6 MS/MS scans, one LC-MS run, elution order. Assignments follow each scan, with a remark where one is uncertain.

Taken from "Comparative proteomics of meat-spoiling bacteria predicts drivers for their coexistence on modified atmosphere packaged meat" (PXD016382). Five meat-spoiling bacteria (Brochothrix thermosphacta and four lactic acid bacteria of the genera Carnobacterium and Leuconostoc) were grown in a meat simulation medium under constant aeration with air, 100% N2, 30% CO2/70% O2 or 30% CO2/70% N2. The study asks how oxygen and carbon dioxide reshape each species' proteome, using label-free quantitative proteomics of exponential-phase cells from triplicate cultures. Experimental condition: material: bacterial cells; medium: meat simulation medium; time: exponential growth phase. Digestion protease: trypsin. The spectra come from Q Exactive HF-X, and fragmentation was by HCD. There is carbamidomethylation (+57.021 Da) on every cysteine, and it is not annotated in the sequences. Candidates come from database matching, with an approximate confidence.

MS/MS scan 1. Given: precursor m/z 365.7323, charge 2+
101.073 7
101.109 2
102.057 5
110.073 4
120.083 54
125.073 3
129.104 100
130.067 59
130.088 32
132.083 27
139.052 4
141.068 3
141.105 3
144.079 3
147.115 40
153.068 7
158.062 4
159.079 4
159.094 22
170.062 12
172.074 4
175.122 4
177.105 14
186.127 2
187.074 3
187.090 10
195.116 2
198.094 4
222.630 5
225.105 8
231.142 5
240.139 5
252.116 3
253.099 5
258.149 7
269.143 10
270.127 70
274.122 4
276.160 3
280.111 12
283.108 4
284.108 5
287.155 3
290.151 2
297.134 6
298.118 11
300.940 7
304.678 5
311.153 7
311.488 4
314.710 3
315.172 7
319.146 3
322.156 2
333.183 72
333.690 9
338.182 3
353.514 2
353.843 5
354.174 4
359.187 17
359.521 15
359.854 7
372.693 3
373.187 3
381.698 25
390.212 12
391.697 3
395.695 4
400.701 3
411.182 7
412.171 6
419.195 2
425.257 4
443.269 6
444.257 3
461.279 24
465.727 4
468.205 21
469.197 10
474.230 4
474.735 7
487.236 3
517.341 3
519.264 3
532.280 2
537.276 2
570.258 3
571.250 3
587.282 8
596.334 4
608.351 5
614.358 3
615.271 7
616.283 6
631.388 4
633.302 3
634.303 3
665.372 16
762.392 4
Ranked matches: unassigned

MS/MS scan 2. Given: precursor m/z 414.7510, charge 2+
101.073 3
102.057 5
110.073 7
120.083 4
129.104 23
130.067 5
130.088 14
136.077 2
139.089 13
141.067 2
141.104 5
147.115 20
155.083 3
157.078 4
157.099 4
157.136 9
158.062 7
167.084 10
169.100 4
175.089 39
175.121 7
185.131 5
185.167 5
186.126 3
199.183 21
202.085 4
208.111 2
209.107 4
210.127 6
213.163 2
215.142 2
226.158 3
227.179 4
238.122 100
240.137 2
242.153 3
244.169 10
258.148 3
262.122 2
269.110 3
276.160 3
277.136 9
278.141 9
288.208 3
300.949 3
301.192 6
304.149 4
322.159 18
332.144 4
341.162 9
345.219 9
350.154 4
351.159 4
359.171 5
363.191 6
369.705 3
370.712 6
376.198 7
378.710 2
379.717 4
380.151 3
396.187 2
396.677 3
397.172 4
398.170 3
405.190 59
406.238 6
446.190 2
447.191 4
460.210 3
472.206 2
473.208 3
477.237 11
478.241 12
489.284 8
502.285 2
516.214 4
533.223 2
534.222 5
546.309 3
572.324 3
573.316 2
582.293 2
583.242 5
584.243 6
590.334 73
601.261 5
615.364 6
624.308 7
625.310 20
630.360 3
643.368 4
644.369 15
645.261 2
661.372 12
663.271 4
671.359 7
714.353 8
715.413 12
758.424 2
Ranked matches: no reliable match

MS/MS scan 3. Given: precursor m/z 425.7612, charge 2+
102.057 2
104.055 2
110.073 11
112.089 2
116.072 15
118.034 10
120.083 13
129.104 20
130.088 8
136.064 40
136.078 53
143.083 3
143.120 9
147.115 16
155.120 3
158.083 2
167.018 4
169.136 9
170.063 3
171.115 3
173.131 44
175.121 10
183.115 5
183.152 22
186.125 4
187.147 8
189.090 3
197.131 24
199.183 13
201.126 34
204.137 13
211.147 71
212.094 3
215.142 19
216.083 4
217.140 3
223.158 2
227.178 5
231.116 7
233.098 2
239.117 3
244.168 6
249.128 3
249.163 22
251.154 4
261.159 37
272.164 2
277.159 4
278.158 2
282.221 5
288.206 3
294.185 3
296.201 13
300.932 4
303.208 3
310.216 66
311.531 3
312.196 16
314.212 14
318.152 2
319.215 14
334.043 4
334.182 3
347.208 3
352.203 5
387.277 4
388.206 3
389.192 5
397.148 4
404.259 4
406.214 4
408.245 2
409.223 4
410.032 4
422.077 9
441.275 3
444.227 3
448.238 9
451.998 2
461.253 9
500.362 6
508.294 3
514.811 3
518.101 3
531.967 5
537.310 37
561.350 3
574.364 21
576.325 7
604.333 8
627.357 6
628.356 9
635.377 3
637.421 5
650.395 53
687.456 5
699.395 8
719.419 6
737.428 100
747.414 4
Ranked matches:
1) ISLIYGGK (prob. 90%)
Fragment assignments: 129.104 y1-H2O, 130.088 y1-NH3, 136.078 imm. Y, 147.115 y1, 173.131 a2, 183.115 b2-H2O, 186.125 y2-H2O, 201.126 b2, 204.137 y2, 261.159 y3, 296.201 b3-H2O, 314.212 b3, 334.182 int. IYG, 406.214 y4-H2O, 537.310 y5, 650.395 y6, 719.419 y7-H2O, 737.428 y7

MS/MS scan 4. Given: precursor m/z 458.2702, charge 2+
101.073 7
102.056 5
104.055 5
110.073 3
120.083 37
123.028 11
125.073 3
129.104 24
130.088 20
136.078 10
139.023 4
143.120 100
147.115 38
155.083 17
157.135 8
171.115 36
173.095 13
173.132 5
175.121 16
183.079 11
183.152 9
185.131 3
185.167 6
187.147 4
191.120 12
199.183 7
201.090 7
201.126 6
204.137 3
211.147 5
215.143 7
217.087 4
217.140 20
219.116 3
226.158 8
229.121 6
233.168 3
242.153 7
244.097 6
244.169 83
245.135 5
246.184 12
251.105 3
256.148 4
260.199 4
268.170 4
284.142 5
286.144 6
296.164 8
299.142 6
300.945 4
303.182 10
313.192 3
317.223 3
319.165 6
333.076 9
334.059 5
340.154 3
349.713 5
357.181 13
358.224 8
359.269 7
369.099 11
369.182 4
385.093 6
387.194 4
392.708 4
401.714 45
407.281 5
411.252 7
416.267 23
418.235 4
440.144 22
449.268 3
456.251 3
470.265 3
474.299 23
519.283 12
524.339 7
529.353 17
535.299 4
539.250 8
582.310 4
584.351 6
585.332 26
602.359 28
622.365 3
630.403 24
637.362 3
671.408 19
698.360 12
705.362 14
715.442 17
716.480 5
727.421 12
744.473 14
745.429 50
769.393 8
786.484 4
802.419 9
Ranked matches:
1) EALQDLVK (prob. 90%)
Fragment assignments: 101.073 imm. Q, 102.056 a1, 129.104 y1-H2O, 130.088 y1-NH3, 147.115 y1, 173.095 a2, 183.079 b2-H2O, 201.090 b2, 246.184 y2, 296.164 b3-H2O, 313.192 int. ALQ, 349.713 y6-NH3 2+, 357.181 int. LQD, 358.224 y6 2+, 359.269 y3, 449.268 parent-H2O 2+, 456.251 int. QDLV, 470.265 int. LQDL, 474.299 y4, 539.250 b5-H2O, 584.351 y5-H2O, 585.332 y5-NH3, 602.359 y5, 715.442 y6, 786.484 y7

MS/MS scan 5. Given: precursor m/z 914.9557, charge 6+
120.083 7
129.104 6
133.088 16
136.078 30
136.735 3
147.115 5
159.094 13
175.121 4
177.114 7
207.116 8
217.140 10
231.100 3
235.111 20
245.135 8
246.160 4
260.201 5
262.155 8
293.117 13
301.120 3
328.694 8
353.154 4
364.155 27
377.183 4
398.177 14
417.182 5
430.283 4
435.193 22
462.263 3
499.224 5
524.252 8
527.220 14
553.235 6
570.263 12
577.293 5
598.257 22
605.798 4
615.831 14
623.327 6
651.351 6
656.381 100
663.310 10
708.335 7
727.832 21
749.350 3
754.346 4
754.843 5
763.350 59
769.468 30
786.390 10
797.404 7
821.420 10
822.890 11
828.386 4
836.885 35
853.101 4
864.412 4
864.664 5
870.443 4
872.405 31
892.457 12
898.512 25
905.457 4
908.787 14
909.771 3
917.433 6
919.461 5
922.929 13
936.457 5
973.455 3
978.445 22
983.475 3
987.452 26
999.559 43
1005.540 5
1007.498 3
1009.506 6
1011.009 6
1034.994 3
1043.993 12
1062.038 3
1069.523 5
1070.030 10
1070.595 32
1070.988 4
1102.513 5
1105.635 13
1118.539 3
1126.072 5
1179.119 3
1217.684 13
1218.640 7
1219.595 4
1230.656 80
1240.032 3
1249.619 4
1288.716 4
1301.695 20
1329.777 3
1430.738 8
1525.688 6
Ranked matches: unassigned

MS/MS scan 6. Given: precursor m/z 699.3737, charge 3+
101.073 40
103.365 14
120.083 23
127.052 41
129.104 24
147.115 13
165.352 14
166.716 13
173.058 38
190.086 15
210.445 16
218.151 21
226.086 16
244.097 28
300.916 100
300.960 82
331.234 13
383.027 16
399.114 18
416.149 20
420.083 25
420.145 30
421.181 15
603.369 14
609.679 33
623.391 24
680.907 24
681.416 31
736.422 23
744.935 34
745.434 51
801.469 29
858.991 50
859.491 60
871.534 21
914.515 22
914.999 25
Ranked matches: not identified